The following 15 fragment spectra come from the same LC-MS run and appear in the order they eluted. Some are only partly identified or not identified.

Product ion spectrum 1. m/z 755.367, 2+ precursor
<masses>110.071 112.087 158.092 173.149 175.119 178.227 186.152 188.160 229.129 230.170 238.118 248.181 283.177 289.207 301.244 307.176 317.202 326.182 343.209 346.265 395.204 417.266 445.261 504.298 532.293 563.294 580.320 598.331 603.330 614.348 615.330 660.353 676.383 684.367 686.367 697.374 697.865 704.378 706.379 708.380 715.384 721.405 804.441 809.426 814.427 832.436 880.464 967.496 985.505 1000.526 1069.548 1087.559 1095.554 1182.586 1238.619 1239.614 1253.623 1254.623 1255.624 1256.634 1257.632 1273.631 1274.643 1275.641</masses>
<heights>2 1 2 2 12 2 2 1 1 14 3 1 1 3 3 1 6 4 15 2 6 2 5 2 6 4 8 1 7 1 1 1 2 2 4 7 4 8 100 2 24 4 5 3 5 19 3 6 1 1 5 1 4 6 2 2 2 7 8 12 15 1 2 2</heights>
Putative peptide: (+229.16)-SQSATQPAS(+79.97)PAR - secure, 99%
Chemical formula: C56[13C]4H102N18[15N]O24P
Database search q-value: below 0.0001
From protein: Alpha-ketoglutarate-dependent dioxygenase alkB homolog 3 (Alkbh3, Q8K1E6)
Measured neutral mass: 1508.719 Da
Residues the ladder does not order: P7-A8, P10-A11
Labelled peaks: 112.087 R-NH3 immonium; 158.092 y1-NH3; 175.119 y1; 229.129 y2-NH3; 230.170 intact tag; 289.207 a1; 317.202 b1; 326.182 y3-NH3; 343.209 y3; 417.266 a2; 445.261 b2; 504.298 a3; 532.293 b3; 580.320 y6-H3PO4; 603.330 b4; 676.383 a5; 686.367 b5-H2O; 704.378 b5; 706.379 prec-H3PO4(2+); 708.380 y7-H3PO4; 804.441 a6; 809.426 y8-H3PO4; 814.427 b6-H2O; 832.436 b6; 880.464 y9-H3PO4; 967.496 y10-H3PO4; 1000.526 b8; 1069.548 b9-H3PO4; 1095.554 y11-H3PO4

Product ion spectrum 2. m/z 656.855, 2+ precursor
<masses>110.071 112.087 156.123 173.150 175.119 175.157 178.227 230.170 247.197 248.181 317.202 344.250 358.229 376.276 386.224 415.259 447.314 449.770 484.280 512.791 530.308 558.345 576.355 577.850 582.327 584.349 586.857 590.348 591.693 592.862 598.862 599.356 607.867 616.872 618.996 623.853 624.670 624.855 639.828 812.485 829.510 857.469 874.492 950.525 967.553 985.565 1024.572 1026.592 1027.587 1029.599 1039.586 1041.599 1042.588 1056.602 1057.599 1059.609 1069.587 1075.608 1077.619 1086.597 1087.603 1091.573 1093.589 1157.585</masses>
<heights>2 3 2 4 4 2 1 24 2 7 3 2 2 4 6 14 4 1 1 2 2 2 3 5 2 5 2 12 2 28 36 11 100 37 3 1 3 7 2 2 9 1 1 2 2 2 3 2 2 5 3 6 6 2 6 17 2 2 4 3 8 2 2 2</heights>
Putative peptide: (+229.16)-SS(+79.97)PREAK(+229.16) - secure, 99%
Chemical formula: C47[13C]8H96N13[15N]2O19P
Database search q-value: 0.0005
From protein: Nuclear ubiquitous casein and cyclin-dependent kinase substrate 1 (Nucks1, Q80XU3)
Measured neutral mass: 1311.695 Da
Residues the ladder does not order: P3-R4
Labelled peaks: 112.087 R-NH3 immonium; 230.170 intact tag; 317.202 b1; 376.276 y1; 386.224 b2-H3PO4; 415.259 y5(2+); 447.314 y2; 449.770 y6-H3PO4(2+); 558.345 y3-H2O; 576.355 y3; 607.867 prec-H3PO4(2+); 812.485 y5-NH3; 829.510 y5

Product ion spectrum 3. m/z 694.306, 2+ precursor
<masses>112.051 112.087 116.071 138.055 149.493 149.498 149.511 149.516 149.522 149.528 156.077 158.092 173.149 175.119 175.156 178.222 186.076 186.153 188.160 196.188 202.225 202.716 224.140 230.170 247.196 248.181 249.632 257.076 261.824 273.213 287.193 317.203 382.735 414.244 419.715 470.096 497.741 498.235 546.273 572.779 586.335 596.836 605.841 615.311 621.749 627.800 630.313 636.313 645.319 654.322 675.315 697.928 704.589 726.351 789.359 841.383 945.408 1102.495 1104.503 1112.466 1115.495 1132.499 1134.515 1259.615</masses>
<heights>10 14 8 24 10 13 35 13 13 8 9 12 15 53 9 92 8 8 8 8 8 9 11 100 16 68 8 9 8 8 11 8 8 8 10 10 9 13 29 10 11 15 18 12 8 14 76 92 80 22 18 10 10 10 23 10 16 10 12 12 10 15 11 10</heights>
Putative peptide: (+229.16)-NSDENSS(+79.97)IGR - probable, 90%; (+229.16)-NSDENS(+79.97)SIGR - outside chance, 10%
Chemical formula: C48[13C]4H88N16[15N]O25P
From protein: Lipopolysaccharide-responsive and beige-like anchor protein (Lrba, Q9ESE1)
Measured neutral mass: 1386.597 Da
Residues the ladder does not order: N1-D3, S6-G9
Labelled peaks for the first candidate: 112.087 R-NH3 immonium; 158.092 y1-NH3; 175.119 y1; 230.170 intact tag; 414.244 y4-H3PO4; 546.273 b3; 615.311 y6-H3PO4; 645.319 prec-H3PO4(2+); 675.315 b4; 789.359 b5; 945.408 b7-H3PO4; 1115.495 b9-H3PO4

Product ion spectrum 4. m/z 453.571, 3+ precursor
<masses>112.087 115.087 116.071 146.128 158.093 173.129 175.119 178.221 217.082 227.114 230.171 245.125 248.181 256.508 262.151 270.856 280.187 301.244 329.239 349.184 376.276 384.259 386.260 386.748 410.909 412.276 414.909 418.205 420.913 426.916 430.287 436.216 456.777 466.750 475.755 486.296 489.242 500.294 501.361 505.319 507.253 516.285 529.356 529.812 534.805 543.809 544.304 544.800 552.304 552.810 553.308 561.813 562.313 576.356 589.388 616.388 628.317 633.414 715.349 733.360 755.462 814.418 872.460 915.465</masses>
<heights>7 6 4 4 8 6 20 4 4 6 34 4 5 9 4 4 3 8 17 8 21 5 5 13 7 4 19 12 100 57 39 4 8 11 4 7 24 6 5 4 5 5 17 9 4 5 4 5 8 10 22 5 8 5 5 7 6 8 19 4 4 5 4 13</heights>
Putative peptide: (+229.16)-VTVSRAS(+79.97)SSR - favoured, 80%; (+229.16)-VTVS(+79.97)RASSSR - outside chance, 20%
From protein: Lamin-B1 (Lmnb1, P14733)
Measured neutral mass: 1357.691 Da
Labelled peaks for the first candidate: 112.087 R-NH3 immonium; 158.093 y1-NH3; 175.119 y1; 230.171 intact tag; 245.125 y2-NH3; 262.151 y2; 301.244 a1; 329.239 b1; 349.184 y3; 386.748 b5(2+); 412.276 b2-H2O; 418.205 y4-H3PO4; 420.913 prec-H3PO4(3+); 430.287 b2; 456.777 b7-H3PO4(2+); 466.750 y9-H3PO4(2+); 489.242 y5-H3PO4; 500.294 b8-H3PO4(2+); 501.361 a3; 529.356 b3; 543.809 b9-H3PO4(2+); 616.388 b4; 755.462 b5-NH3

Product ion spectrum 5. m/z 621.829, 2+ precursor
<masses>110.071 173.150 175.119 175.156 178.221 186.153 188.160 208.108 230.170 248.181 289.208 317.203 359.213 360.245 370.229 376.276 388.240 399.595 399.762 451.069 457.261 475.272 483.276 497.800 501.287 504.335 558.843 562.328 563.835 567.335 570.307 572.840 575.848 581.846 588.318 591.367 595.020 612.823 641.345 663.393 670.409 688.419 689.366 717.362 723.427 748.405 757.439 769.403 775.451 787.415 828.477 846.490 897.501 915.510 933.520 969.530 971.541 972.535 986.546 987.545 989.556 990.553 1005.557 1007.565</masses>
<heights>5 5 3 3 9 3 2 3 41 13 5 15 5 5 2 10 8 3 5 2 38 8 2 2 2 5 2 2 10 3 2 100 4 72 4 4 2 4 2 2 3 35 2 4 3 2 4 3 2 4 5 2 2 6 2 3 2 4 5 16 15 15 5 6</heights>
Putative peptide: (+229.16)-SAS(+79.97)PSQK(+229.16) - secure, 99%
Chemical formula: C44[13C]8H90N11[15N]2O19P
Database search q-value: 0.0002
From protein: RNA polymerase II elongation factor ELL (Ell, O08856)
Measured neutral mass: 1241.643 Da
Residues the ladder does not order: none
Labelled peaks: 230.170 intact tag; 289.208 a1; 317.203 b1; 360.245 a2; 370.229 b2-H2O; 376.276 y1; 388.240 b2; 457.261 b3-H3PO4; 504.335 y2; 572.840 prec-H3PO4(2+); 591.367 y3; 612.823 prec-H2O(2+); 641.345 b5-H3PO4; 670.409 y4-H2O; 688.419 y4; 757.439 y5-H3PO4; 769.403 b6-H3PO4; 828.477 y6-H3PO4

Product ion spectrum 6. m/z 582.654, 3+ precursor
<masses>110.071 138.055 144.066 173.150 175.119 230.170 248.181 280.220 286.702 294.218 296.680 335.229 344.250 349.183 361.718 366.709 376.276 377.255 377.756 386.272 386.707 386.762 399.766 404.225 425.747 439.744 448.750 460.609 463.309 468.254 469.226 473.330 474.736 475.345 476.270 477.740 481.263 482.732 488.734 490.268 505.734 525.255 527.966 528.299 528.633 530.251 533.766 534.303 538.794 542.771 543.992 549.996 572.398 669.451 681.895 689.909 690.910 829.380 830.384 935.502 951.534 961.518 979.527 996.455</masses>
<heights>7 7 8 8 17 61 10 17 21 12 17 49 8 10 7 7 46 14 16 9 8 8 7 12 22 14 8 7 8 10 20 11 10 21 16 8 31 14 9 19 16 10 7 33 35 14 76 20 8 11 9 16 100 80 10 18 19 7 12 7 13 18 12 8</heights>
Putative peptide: (+229.16)-RHS(+79.97)GTGATPPVK(+229.16) - secure, 98%
Chemical formula: C67[13C]8H127N20[15N]2O23P
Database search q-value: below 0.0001
From protein: Paired amphipathic helix protein Sin3a (Sin3a, Q60520)
Measured neutral mass: 1744.940 Da
Residues the ladder does not order: H2-A7
Labelled peaks: 110.071 H immonium; 230.170 intact tag; 286.702 y3(2+); 296.680 b3-H3PO4(2+); 335.229 y4(2+); 376.276 y1; 386.272 b1; 404.225 b6-H3PO4(2+); 439.744 b7-H3PO4(2+); 475.345 y2; 488.734 b7(2+); 490.268 b8-H3PO4(2+); 530.251 b8-H2O(2+); 538.794 b9-H3PO4(2+); 549.996 prec-H3PO4(3+); 572.398 y3; 669.451 y4; 830.384 b5-H2O; 979.527 b8-H3PO4

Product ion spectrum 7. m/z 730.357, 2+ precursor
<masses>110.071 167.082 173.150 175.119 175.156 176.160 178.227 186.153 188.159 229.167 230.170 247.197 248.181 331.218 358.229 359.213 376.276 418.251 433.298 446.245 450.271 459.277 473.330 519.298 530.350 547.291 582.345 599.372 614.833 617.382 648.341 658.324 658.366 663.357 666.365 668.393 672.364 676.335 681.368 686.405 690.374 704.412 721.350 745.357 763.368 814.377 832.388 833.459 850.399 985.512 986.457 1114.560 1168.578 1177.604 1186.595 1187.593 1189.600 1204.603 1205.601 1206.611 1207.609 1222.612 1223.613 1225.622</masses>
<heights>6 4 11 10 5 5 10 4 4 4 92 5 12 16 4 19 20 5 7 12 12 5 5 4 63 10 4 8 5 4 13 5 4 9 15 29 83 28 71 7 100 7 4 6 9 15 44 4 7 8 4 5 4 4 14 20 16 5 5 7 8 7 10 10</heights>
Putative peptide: (+229.16)-ESTESS(+79.97)PGK(+229.16) - probable, 85%; (+229.16)-ESTES(+79.97)SPGK(+229.16) - outside chance, 15%
Chemical formula: C52[13C]8H101N12[15N]2O25P
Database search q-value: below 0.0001
From protein: ADP-sugar pyrophosphatase (Nudt5, Q9JKX6)
Measured neutral mass: 1458.699 Da
Residues the ladder does not order: none
Labelled peaks for the first candidate: 230.170 intact tag; 331.218 a1; 359.213 b1; 376.276 y1; 418.251 a2; 433.298 y2; 446.245 b2; 519.298 a3; 530.350 y3; 547.291 b3; 599.372 y4-H3PO4; 648.341 a4; 658.324 b4-H2O; 676.335 b4; 681.368 prec-H3PO4(2+); 686.405 y5-H3PO4; 721.350 prec-H2O(2+); 745.357 b5-H2O; 763.368 b5; 832.388 b6-H3PO4; 986.457 b8-H3PO4

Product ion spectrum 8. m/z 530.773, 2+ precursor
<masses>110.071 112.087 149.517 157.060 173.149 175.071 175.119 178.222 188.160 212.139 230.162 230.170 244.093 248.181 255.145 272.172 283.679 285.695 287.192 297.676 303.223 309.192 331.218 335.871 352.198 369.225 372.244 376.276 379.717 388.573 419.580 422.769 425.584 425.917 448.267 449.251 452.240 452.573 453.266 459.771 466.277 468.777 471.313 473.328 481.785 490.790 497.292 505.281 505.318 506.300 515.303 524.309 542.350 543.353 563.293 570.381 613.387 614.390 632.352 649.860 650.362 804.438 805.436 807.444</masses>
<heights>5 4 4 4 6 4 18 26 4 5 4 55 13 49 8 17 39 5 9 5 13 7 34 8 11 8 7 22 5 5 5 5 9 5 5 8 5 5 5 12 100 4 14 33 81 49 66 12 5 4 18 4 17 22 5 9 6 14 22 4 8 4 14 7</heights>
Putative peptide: (+229.16)-TPS(+79.97)PPPR - secure, 98%
Chemical formula: C41[13C]4H75N11[15N]O15P
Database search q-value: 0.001
From protein: Serine/arginine repetitive matrix protein 1 (Srrm1, Q52KI8)
Measured neutral mass: 1059.531 Da
Residues the ladder does not order: P2-S3
Labelled peaks: 112.087 R-NH3 immonium; 175.119 y1; 230.170 intact tag; 255.145 y2-NH3; 272.172 y2; 303.223 a1; 331.218 b1; 352.198 y3-NH3; 369.225 y3; 448.267 y4-H2O; 449.251 y4-NH3; 466.277 y4; 481.785 prec-H3PO4(2+); 497.292 b3-H3PO4; 632.352 y6-H3PO4

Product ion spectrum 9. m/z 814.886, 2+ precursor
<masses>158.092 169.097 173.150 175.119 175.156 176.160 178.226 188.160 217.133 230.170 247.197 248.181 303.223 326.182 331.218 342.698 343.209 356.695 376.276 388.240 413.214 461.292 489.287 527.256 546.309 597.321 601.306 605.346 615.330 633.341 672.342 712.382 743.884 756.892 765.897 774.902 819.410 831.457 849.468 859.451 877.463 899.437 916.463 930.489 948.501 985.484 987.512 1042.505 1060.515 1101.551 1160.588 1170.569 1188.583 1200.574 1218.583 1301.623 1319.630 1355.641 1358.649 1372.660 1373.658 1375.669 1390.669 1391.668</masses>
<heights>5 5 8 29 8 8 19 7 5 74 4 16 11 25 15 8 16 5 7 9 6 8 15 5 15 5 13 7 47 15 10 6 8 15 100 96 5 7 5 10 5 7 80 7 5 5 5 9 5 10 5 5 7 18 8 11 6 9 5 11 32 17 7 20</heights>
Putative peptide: (+229.16)-TGTGS(+79.97)PFAGNSPAR - secure, 99%
Chemical formula: C63[13C]4H107N19[15N]O25P
From protein: Zinc finger CCCH domain-containing protein 4 (Zc3h4, Q6ZPZ3)
Measured neutral mass: 1627.757 Da
Residues the ladder does not order: G9-S11, P12-A13
Labelled peaks: 158.092 y1-NH3; 169.097 int PA; 175.119 y1; 230.170 intact tag; 303.223 a1; 326.182 y3-NH3; 331.218 b1; 343.209 y3; 388.240 b2; 413.214 y4-NH3; 461.292 a3; 489.287 b3; 527.256 y5-NH3; 546.309 b4; 601.306 y6; 615.330 b5-H3PO4; 672.342 y7; 712.382 b6-H3PO4; 765.897 prec-H3PO4(2+); 819.410 y8; 859.451 b7-H3PO4; 899.437 y9-NH3; 916.463 y9; 930.489 b8-H3PO4; 985.484 y10-H3PO4; 987.512 b9-H3PO4; 1042.505 y11-H3PO4; 1101.551 b10-H3PO4; 1188.583 b11-H3PO4; 1200.574 y13-H3PO4

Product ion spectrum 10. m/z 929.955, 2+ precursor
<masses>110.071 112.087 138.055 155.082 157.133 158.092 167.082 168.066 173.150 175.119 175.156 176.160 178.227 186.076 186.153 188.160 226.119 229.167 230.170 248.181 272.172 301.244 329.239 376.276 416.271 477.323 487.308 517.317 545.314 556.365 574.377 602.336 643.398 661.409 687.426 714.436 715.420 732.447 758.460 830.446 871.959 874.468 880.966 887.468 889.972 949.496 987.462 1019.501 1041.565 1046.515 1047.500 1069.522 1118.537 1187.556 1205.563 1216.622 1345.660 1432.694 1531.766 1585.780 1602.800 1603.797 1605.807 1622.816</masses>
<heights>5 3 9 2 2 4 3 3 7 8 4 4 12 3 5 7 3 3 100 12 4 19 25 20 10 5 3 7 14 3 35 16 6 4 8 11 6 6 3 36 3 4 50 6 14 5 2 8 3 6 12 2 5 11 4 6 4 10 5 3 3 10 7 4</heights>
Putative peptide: (+229.16)-VSEGLDGC(+57.02)AS(+79.97)PTK(+229.16) - secure, 99%
Chemical formula: C69[13C]8H130N17[15N]2O29PS
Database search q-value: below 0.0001
From protein: Zinc finger protein 516 (Znf516, Q7TSH3)
Measured neutral mass: 1857.895 Da
Residues the ladder does not order: none
Labelled peaks: 230.170 intact tag; 301.244 a1; 329.239 b1; 376.276 y1; 416.271 b2; 477.323 y2; 517.317 a3; 545.314 b3; 556.365 y3-H2O; 574.377 y3; 602.336 b4; 643.398 y4-H3PO4; 687.426 a5; 714.436 y5-H3PO4; 715.420 b5; 830.446 b6; 874.468 y6-H3PO4; 880.966 prec-H3PO4(2+); 887.468 b7; 1019.501 a8; 1046.515 y8-H3PO4; 1047.500 b8; 1118.537 b9; 1187.556 b10-H3PO4; 1216.622 y10-H3PO4; 1345.660 y11-H3PO4; 1432.694 y12-H3PO4

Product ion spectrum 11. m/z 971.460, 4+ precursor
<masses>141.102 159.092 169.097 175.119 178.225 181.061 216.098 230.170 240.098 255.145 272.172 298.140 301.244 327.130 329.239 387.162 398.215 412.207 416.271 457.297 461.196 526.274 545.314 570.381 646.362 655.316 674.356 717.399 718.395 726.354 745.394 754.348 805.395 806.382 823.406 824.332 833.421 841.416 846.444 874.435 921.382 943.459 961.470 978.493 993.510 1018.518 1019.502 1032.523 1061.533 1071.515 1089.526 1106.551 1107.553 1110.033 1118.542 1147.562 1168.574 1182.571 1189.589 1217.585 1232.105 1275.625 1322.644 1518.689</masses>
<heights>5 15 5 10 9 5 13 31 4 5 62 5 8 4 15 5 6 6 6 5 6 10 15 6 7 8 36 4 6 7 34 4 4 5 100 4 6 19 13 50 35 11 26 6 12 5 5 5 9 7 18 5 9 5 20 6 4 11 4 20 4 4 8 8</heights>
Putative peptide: (+229.16)-VSEEAESQQWDTSK(+229.16)GDQVSQNGLPAEQGS(+79.97)PR - secure, 99%
Chemical formula: C153[13C]8H255N44[15N]2O63P
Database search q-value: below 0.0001
From protein: Spectrin beta chain, non-erythrocytic 1 (Sptbn1, Q62261)
Measured neutral mass: 3881.811 Da
Residues the ladder does not order: W10-D11, T12-S13, G15-D16, Q20-L23, A25-S29
Labelled peaks: 141.102 int PA-CO; 159.092 W immonium; 169.097 int PA; 175.119 y1; 216.098 int SQ; 230.170 intact tag; 255.145 y2-NH3; 272.172 y2; 298.140 int PAE; 301.244 a1; 329.239 b1; 387.162 int SQNG; 398.215 y4-H3PO4; 412.207 y8-H3PO4(2+); 416.271 b2; 461.196 y8(2+); 526.274 y5-H3PO4; 545.314 b3; 646.362 a4; 655.316 y6-H3PO4; 674.356 b4; 717.399 a5; 726.354 y18(3+); 745.394 b5; 823.406 y8-H3PO4; 824.332 y7; 846.444 a6; 874.435 b6; 921.382 y8; 943.459 b7-H2O; 961.470 b7; 993.510 y10-H3PO4; 1032.523 b14(2+); 1061.533 a8; 1071.515 b8-H2O; 1089.526 b8; 1107.553 y11-H3PO4; 1110.033 b16-NH3(2+); 1118.542 b16(2+); 1182.571 b17(2+); 1189.589 a9; 1217.585 b9; 1232.105 b18(2+); 1275.625 b19(2+); 1322.644 y13-H3PO4; 1518.689 b11

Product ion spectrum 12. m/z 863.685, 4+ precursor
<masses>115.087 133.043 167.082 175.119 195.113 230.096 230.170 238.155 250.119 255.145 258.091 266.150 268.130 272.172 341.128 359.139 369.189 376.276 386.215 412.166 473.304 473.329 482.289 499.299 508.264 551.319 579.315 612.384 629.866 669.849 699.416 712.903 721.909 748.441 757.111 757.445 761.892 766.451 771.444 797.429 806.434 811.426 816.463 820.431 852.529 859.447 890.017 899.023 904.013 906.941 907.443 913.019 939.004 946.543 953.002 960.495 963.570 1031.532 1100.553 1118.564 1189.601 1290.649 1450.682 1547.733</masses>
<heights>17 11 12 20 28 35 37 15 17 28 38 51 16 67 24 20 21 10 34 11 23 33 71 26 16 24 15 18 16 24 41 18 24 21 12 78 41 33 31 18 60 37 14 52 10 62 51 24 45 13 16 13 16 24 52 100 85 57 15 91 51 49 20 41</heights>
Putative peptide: (+229.16)-SRPAPRS(+79.97)PPTPSVPPAPC(+57.02)TASATC(+57.02)SLLNPR - probable, 90%; (+229.16)-S(+79.97)RPAPRSPPTPSVPPAPC(+57.02)TASATC(+57.02)SLLNPR - outside chance, 5%
Chemical formula: C141[13C]4H241N43[15N]O47PS2
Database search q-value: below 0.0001
From protein: Polynucleotide 5'-hydroxyl-kinase NOL9 (Nol9, Q3TZX8)
Measured neutral mass: 3450.711 Da
Residues the ladder does not order: S1-R2, P3-V13, P14-A16
Labelled peaks for the first candidate: 133.043 C(cam) immonium; 175.119 y1; 195.113 int PP; 230.096 int PC(+57.02)-CO; 230.170 intact tag; 255.145 y2-NH3; 258.091 int PC(+57.02); 266.150 int PAP; 272.172 y2; 341.128 int PC(+57.02)T-H2O; 359.139 int PC(+57.02)T; 369.189 y3-NH3; 386.215 y3; 473.304 b2; 482.289 b7-H3PO4(2+); 499.299 y4; 579.315 int PPTPSV; 612.384 y5; 629.866 b10-H3PO4(2+); 669.849 b10-H2O(2+); 699.416 y6; 721.909 b12-H3PO4(2+); 761.892 b12-H2O(2+); 771.444 b13-H3PO4(2+); 811.426 b13-H2O(2+); 820.431 b13(2+); 859.447 y7; 904.013 b16-H3PO4(2+); 906.941 y17(2+); 907.443 y17(2+) isotope; 953.002 b16(2+); 960.495 y8; 963.570 b7-H3PO4; 1031.532 y9; 1100.553 y10-H2O; 1118.564 y10; 1189.601 y11; 1290.649 y12; 1450.682 y13; 1547.733 y14

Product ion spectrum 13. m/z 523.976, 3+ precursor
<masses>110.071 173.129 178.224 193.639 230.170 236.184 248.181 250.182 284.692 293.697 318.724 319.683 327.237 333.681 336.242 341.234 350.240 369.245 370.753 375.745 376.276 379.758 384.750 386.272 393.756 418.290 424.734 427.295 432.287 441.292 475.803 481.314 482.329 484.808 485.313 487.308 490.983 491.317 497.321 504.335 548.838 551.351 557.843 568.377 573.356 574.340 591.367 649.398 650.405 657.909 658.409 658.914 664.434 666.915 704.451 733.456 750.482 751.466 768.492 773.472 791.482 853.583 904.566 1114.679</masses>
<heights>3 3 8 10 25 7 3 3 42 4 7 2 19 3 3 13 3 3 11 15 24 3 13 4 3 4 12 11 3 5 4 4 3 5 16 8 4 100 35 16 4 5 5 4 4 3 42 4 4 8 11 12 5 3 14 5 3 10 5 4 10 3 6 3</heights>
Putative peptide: (+229.16)-RLS(+79.97)LSLSQK(+229.16) - secure, 99%
Chemical formula: C60[13C]8H123N16[15N]2O21P
From protein: Striated muscle-specific serine/threonine-protein kinase (Speg, Q62407)
Measured neutral mass: 1568.906 Da
Residues the ladder does not order: none
Labelled peaks: 193.639 b1(2+); 230.170 intact tag; 250.182 b2(2+); 284.692 b3-H3PO4(2+); 333.681 b3(2+); 341.234 b4-H3PO4(2+); 376.276 y1; 384.750 b5-H3PO4(2+); 386.272 b1; 424.734 b5-H2O(2+); 441.292 b6-H3PO4(2+); 482.329 b2-NH3; 484.808 b7-H3PO4(2+); 487.308 y2-NH3; 491.317 prec-H3PO4(3+); 504.335 y2; 548.838 b8-H3PO4(2+); 568.377 b3-H3PO4; 573.356 y3-H2O; 574.340 y3-NH3; 591.367 y3; 704.451 y4; 768.492 b5-H3PO4; 773.472 y5-H2O; 791.482 y5; 904.566 y6

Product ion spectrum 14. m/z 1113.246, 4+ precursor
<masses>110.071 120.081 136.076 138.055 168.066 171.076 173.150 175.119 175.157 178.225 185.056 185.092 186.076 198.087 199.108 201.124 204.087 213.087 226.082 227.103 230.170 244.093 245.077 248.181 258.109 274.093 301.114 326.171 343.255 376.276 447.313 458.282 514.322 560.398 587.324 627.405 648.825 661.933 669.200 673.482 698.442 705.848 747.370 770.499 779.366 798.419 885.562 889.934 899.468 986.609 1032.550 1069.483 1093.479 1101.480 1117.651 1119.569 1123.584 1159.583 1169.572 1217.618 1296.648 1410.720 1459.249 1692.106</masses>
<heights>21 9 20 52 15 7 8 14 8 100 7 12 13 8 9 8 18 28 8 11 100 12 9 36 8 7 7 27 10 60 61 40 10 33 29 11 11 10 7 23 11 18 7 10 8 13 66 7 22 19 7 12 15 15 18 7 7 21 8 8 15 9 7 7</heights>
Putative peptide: (+229.16)-IDEPNTPYHNM(+15.99)IGDDEDAY(+79.97)SDSEGNEVMTPDILAK(+229.16) - uncertain, 45%; (+229.16)-IDEPNTPYHNM(+15.99)IGDDEDAYS(+79.97)DSEGNEVMTPDILAK(+229.16) - outside chance, 25%; (+229.16)-IDEPNTPYHNM(+15.99)IGDDEDAYSDS(+79.97)EGNEVMTPDILAK(+229.16) - outside chance, 25%
Measured neutral mass: 4448.955 Da
Labelled peaks for the first candidate: 110.071 H immonium; 136.076 Y immonium; 185.092 int PD-CO; 199.108 int TP; 213.087 int PD; 226.082 int NE-H2O; 227.103 int EP; 230.170 intact tag; 244.093 int NE; 245.077 int DE; 301.114 int EGN; 326.171 int PDI; 343.255 b1; 376.276 y1; 447.313 y2; 458.282 b2; 560.398 y3; 587.324 b3; 648.825 b9(2+); 673.482 y4; 705.848 b10(2+); 770.499 y5-H2O; 779.366 b11(2+); 798.419 b5; 885.562 y6; 899.468 b6; 986.609 y7; 1101.480 b17(2+); 1117.651 y8; 1159.583 b8; 1296.648 b9

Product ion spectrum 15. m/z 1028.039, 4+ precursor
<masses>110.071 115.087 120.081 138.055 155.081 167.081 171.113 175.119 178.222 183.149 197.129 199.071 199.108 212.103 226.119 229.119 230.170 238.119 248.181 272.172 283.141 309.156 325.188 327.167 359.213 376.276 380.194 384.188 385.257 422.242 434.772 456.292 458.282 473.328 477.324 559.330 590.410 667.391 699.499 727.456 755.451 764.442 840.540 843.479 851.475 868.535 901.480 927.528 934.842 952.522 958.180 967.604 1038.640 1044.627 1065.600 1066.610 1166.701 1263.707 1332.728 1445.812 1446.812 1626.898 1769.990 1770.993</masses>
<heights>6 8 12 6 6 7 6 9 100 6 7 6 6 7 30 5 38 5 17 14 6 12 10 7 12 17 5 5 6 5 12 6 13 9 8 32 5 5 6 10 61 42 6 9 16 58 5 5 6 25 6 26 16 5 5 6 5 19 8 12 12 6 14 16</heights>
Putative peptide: (+229.16)-EVTPVLVAQTQSSGPQTSTTPQVLS(+79.97)PTITSPPNALPR - secure, 99%
Chemical formula: C173[13C]4H296N46[15N]O62P
From protein: Cell division cycle protein 27 homolog (Cdc27, A2A6Q5)
Measured neutral mass: 4108.127 Da
Residues the ladder does not order: P4-V5, T10-G14, P15-S25, P26-T27, P32-N33
Labelled peaks: 155.081 int GP; 171.113 int VA; 175.119 y1; 197.129 int PV; 199.108 int TP; 212.103 int PN; 226.119 int PQ; 230.170 intact tag; 272.172 y2; 283.141 int GPQ; 309.156 int PPN; 325.188 int PQV; 327.167 int PQT; 359.213 b1; 380.194 int PPNA; 384.188 int GPQT; 385.257 y3; 456.292 y4; 458.282 b2; 559.330 b3; 667.391 y6; 727.456 a5; 755.451 b5; 764.442 y7; 840.540 a6; 851.475 y8; 868.535 b6; 952.522 y9; 967.604 b7; 1038.640 b8; 1065.600 y10; 1066.610 y10 isotope; 1166.701 b9; 1263.707 y12; 1332.728 y13-H3PO4; 1445.812 y14-H3PO4; 1446.812 y14-H3PO4 isotope; 1626.898 b14; 1769.990 y17-H3PO4; 1770.993 y17-H3PO4 isotope

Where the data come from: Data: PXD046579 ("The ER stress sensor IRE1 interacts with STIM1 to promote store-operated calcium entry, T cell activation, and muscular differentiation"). The biological material was derived from Mus musculus. The sample: strain: mouse embryonic fibroblasts; material: cells; medium: 25 mM glucose medium; extract: Fe-NTA phosphopeptide enrichment; mixed genotypes: IRE1 knockout and IRE1 knockout with IRE1-HA re-expression. Digestion: trypsin. Spectra from Orbitrap Fusion Lumos, fragmentation method HCD.